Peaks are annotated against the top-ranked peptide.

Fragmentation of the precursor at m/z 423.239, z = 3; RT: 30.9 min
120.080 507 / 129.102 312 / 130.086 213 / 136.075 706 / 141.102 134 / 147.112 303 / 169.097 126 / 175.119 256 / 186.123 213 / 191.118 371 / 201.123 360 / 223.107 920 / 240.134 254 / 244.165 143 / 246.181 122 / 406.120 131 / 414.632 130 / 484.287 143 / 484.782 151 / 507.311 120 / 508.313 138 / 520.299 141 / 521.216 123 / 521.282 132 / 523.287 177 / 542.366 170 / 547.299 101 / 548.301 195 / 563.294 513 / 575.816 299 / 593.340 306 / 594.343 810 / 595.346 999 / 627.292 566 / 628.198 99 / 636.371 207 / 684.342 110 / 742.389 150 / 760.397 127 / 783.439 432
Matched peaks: [(147.112, "y(1) +K"), (246.181, "y(2) +V"), (523.287, "y(4) +NY"), (636.371, "y(5) +I"), (783.439, "y(6) +F"), (484.782, "y(7) 2+ +K[+57.0215]"), (520.299, "y(8) 2+ +A"), (129.102, "y(1)-H2O"), (130.086, "y(1)-NH3"), (575.816, "y(9)-H2O 2+"), (201.123, "a(2)"), (120.080, "immonium F"), (136.075, "immonium Y")]
Putative peptide: VEAK[+57.0215]FINYVK
Chance of being right: 0.90
Runners-up: -
Share of listed intensity explained: 34%
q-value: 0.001
Species: Homo sapiens
Neutral mass: 1266.695 Da

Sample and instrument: Material from Homo sapiens was analysed. The sample: strain: JVM2; material: nuclear protein extract; genotype: BioID2-SOX11 fusion; treatment: doxycycline 0.1 ug/mL and biotin 50 uM; time: 24 h; extract: streptavidin pull-down of biotinylated proteins. Enzyme: trypsin. Setup: Orbitrap Fusion Lumos, HCD.